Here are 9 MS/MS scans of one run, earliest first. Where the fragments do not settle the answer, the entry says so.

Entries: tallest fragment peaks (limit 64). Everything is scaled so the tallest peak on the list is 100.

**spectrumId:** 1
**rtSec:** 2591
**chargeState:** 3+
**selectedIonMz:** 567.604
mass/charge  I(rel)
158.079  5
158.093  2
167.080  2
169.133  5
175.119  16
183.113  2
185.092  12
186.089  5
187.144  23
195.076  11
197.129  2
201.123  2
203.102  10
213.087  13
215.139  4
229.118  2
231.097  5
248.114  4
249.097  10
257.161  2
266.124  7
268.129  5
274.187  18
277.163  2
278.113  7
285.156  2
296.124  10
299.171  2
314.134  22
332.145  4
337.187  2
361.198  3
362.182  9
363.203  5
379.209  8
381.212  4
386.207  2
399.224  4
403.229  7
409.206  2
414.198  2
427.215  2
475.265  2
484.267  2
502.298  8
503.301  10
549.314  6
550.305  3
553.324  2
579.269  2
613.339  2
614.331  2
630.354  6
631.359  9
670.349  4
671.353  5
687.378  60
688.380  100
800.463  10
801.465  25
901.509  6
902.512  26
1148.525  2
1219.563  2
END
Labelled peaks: 175.12 = y_1; 553.32 = y_4; 277.16 = y_4^2; 1148.53 = y_9; 1219.56 = y_10; 201.12 = b_2; 158.09 = y_1-NH3; 183.11 = b_2-H2O; 362.18 = b_8-H2O^2
Peptide: LSGSHASTYEDHQLR
Confidence: 50%
Next best: none
Measured neutral mass: 1699.790 Da

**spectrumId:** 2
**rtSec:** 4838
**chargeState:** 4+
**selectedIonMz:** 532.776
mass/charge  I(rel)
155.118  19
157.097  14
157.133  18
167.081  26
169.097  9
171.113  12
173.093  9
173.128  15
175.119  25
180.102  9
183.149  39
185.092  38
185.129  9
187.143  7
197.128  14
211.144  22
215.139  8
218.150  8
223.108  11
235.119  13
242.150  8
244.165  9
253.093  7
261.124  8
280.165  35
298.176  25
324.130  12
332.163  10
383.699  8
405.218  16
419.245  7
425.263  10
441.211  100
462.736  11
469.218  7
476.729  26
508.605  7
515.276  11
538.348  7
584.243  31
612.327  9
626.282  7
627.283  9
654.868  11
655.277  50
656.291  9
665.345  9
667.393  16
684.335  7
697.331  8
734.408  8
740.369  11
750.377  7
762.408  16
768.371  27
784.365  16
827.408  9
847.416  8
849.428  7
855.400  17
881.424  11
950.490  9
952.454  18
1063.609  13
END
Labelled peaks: 175.12 = y_1; 425.26 = y_3; 538.35 = y_4; 667.39 = y_5; 1063.61 = y_9; 665.35 = y_11^2; 762.41 = y_13^2; 508.61 = y_13^3; 626.28 = b_12^2; 684.34 = b_7-H2O; 223.11 = a_2
Peptide: SYSIAT[-18.0106]PPHEEGPIELHIR
Confidence: 20%
Next best: SYS[-18.0106]IATPPHEEGPIELHIR (prob. 10%); S[-18.0106]YSIATPPHEEGPIELHIR (prob. 10%)
Measured neutral mass: 2127.075 Da

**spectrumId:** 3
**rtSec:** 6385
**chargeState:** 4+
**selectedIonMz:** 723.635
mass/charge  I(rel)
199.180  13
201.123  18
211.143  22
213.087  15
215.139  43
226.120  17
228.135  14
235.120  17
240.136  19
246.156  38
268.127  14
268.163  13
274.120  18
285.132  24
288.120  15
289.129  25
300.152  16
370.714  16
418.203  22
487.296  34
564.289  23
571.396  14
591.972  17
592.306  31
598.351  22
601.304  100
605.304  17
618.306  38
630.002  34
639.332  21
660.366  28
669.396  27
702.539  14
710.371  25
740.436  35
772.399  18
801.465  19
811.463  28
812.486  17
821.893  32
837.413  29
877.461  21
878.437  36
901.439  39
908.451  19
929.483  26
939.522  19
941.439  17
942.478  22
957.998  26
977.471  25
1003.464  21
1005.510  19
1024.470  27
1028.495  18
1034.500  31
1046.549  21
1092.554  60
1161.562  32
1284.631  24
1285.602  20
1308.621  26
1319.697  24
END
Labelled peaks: 605.30 = y_5; 1092.55 = y_10; 1319.70 = y_12; 660.37 = y_12^2; 877.46 = y_16^2; 598.35 = b_5; 669.40 = b_6; 740.44 = b_7; 370.71 = b_7^2; 811.46 = b_8; 939.52 = b_9; 240.14 = b_2-H2O
Peptide: KENIIAAAQAGAN[+0.9840]GYVVKPFTAATLDEK
Confidence: 65%
Next best: none
Measured neutral mass: 2890.511 Da

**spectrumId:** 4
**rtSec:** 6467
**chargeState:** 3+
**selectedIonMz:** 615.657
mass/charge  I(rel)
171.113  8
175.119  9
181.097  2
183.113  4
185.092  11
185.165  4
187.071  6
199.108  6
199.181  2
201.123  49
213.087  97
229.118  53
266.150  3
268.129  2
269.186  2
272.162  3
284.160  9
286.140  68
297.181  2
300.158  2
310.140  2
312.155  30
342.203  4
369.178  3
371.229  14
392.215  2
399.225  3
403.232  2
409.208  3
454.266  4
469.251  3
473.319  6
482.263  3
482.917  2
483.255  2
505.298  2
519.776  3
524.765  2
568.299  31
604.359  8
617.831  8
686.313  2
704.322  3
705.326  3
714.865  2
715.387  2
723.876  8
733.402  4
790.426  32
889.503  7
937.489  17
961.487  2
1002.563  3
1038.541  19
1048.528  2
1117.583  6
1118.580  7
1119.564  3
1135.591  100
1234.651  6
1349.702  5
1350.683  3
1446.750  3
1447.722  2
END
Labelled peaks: 1038.54 = y_9; 1135.59 = y_10; 1234.65 = y_11; 369.18 = b_4; 482.26 = b_5; 1117.58 = y_10-H2O; 454.27 = a_5; 1118.58 = y_10-H2O+i
Peptide: DVGPLEVPVGLMMIDFL
Confidence: 80%
Next best: none
Measured neutral mass: 1843.949 Da

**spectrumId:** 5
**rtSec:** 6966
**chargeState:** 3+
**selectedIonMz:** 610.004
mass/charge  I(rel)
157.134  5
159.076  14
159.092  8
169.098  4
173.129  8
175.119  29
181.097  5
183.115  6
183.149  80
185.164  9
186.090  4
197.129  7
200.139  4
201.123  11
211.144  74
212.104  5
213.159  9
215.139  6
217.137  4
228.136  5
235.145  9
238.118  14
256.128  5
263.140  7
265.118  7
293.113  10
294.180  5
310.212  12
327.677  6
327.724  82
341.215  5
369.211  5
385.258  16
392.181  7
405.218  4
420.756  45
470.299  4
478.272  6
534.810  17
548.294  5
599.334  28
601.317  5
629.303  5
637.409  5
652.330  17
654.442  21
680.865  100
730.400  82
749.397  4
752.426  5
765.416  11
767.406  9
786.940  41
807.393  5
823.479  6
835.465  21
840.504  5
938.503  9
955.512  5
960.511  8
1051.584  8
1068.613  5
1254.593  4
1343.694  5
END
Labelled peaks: 175.12 = y_1; 385.26 = y_3; 654.44 = y_5; 327.72 = y_5^2; 840.50 = y_7; 420.76 = y_7^2; 478.27 = y_8^2; 1068.61 = y_9; 534.81 = y_9^2; 599.33 = y_10^2; 680.87 = y_11^2; 730.40 = y_12^2; 786.94 = y_13^2; 835.47 = y_14^2; 159.08 = b_2; 256.13 = b_3; 369.21 = b_4; 637.41 = y_5-NH3; 823.48 = y_7-NH3; 938.50 = y_8-NH3; 1051.58 = y_9-NH3; 1343.69 = y_11-NH3; 238.12 = b_3-H2O; 228.14 = a_3; 183.15 = internal-PL-CO; 185.16 = internal-LV-CO; 211.14 = internal-PL; 213.16 = internal-LV; 235.15 = internal-VY-CO; 263.14 = internal-VY; 265.12 = internal-YE-CO; 293.11 = internal-YE; 310.21 = internal-PLV; 392.18 = internal-VYE
Peptide: GTPLVYELDADLRPLR
Confidence: 99%
Next best: none
Matched intensity: 81%
Measured neutral mass: 1826.990 Da
Peptide ends: one end was not made by the enzyme

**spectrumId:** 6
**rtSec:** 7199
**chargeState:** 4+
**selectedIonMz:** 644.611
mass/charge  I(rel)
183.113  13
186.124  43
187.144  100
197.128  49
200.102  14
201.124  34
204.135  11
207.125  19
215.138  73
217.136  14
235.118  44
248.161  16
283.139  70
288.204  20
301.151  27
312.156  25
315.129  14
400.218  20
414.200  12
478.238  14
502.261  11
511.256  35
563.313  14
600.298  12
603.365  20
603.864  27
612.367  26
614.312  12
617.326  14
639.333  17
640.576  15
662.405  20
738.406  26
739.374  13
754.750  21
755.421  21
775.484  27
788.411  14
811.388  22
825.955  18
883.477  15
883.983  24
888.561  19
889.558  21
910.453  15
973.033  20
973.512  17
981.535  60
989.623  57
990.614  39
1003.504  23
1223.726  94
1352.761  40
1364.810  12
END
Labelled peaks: 288.20 = y_2; 662.41 = y_5; 775.48 = y_6; 888.56 = y_7; 989.62 = y_8; 1223.73 = y_10; 612.37 = y_10^2; 1352.76 = y_11; 825.96 = y_14^2; 883.48 = y_15^2; 981.54 = y_17^2; 754.75 = y_20^3; 215.14 = b_2; 603.37 = y_10-H2O^2; 603.86 = y_10-NH3^2; 973.03 = y_17-NH3^2; 197.13 = b_2-H2O; 187.14 = a_2; 183.11 = internal-TV-H2O; 186.12 = internal-GK; 200.10 = internal-AQ; 201.12 = internal-TV; 207.13 = internal-PH-CO; 235.12 = internal-PH; 301.15 = internal-N[+0.9840]GK; 312.16 = internal-PVD; 315.13 = internal-DAQ; 400.22 = internal-VN[+0.9840]GK; 414.20 = internal-VDAQ; 883.98 = y_15^2+i; 889.56 = y_7+i
Peptide: LTVN[+0.9840]GKPVDAQVEPHTLLVQFLR
Confidence: 90%
Next best: none
Matched intensity: 69%
Measured neutral mass: 2574.415 Da

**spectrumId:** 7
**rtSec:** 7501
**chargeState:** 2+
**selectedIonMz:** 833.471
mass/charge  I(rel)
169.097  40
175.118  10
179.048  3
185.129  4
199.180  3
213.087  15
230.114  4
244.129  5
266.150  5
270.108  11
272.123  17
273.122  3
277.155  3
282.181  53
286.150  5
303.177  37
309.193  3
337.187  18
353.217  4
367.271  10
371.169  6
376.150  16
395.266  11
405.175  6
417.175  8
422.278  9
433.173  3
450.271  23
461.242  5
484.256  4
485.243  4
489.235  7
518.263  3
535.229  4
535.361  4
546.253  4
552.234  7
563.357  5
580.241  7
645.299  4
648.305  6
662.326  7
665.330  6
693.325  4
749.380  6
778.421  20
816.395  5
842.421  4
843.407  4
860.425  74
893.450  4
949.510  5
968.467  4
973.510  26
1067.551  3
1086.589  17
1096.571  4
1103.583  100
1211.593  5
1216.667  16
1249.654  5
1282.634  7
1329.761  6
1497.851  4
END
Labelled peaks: 175.12 = y_1; 303.18 = y_2; 778.42 = y_6; 893.45 = y_7; 1103.58 = y_9; 1216.67 = y_10; 1329.76 = y_11; 1497.85 = y_13; 169.10 = b_2; 266.15 = b_3; 337.19 = b_4; 450.27 = b_5; 563.36 = b_6; 286.15 = y_2-NH3; 309.19 = a_4; 422.28 = a_5; 535.36 = a_6; 282.18 = internal-PAL; 353.22 = internal-APAL; 395.27 = internal-PALI; 489.24 = internal-PLDY
Peptide: PAPALIPLDYALQQR
Confidence: 99%
Next best: none
Matched intensity: 52%
Measured neutral mass: 1664.927 Da

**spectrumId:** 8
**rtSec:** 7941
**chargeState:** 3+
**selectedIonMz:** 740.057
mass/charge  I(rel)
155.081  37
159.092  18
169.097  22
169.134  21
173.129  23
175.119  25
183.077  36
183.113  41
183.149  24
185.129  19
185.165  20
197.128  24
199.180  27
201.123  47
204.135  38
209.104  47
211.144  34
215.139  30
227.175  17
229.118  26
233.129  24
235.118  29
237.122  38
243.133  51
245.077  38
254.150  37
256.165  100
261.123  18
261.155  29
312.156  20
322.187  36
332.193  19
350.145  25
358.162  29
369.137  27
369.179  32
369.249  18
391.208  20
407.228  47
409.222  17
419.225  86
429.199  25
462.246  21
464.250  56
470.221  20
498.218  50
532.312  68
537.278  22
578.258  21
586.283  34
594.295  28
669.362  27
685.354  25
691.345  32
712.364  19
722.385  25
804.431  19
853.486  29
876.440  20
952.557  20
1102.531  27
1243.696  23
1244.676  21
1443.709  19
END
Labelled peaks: 204.14 = y_1; 464.25 = y_3; 1102.53 = y_8; 256.17 = b_3; 369.25 = b_4
Peptide: AALLVGSYELVHC[+57.0215]LDIPYK[+57.0215]
Confidence: 35%
Next best: none
Measured neutral mass: 2217.149 Da

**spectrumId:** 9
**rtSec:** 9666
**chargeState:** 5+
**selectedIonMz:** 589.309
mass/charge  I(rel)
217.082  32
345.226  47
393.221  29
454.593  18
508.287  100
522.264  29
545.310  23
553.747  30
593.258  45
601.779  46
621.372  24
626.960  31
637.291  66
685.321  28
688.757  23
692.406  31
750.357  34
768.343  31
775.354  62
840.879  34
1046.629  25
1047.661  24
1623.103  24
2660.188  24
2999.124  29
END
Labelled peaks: 345.23 = y_3; 508.29 = y_4; 621.37 = y_5; 692.41 = y_6; 1046.63 = y_9; 601.78 = b_12^2; 637.29 = b_13^2; 593.26 = b_12-NH3^2; 685.32 = b_14-NH3^2
Peptide: QGHAAMPHTGVDAIEAATHILQAIYGLR as its M+1 isotope
Confidence: 90%
Next best: none
Matched intensity: 46%
Measured neutral mass: 2941.509 Da (M+1 peak)

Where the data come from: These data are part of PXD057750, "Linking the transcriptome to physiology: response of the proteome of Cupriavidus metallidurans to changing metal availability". Origin (species): Cupriavidus metallidurans CH34. Ultrasonication, ultracentrifugation into soluble and membrane fractions, SP3 digestion with trypsin/Lys-C, C18 cleanup; 180 min nanoLC gradient, Orbitrap Exploris 480 with FAIMS, label-free. Conditions of this sample: medium: Tris-buffered mineral salt medium with sodium gluconate. The proteins were cleaved with trypsin. Instrument: Orbitrap Exploris 480 (fragmentation by HCD).